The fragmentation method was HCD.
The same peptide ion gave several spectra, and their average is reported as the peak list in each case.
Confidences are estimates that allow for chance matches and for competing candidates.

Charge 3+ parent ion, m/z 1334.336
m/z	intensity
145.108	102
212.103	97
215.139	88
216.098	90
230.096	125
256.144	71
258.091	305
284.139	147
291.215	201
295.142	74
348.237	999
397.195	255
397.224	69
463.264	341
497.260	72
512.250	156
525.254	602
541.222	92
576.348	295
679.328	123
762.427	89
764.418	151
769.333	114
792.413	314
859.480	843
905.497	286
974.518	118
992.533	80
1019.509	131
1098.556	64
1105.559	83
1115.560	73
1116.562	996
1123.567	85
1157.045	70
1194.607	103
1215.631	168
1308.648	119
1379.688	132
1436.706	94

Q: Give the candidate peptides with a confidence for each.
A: (+144.10)-HDQPGLLSMANAGPNTNSSQFFITLVPC(+57.02)PWLDGK(+144.10) - 0.99

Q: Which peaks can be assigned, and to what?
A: 145.108 = intact tag; 212.103 = int. PN; 215.139 = int. IT; 216.098 = int. NT; 230.096 = int. PC(+57.02)-CO; 256.144 = int. PW-CO; 258.091 = int. PC(+57.02); 284.139 = int. PW; 291.215 = y1; 295.142 = int. FF; 348.237 = y2; 397.195 = b2; 397.224 = int. PWL; 463.264 = y3; 497.260 = a3; 512.250 = int. PWLD; 525.254 = b3; 541.222 = int. PC(+57.02)PW; 576.348 = y4; 679.328 = b5; 762.427 = y5; 764.418 = a6; 769.333 = int. PC(+57.02)PWLD; 792.413 = b6; 859.480 = y6; 905.497 = b7; 974.518 = b8-H2O; 992.533 = b8; 1019.509 = y7; 1098.556 = y8-H2O; 1105.559 = b9-H2O; 1116.562 = y8; 1123.567 = b9; 1194.607 = b10; 1215.631 = y9; 1308.648 = b11; 1379.688 = b12; 1436.706 = b13

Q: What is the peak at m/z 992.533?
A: The peak at m/z 992.533 is assigned to b8, which represents the first 8 residues (HDQPGLLS), charge 1+.

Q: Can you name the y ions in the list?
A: y1, y2, y3, y4, y5, y6, y7, y8 and y9.

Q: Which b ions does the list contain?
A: b2, b3, b5, b6, b7, b8, b9, b10, b11, b12 and b13.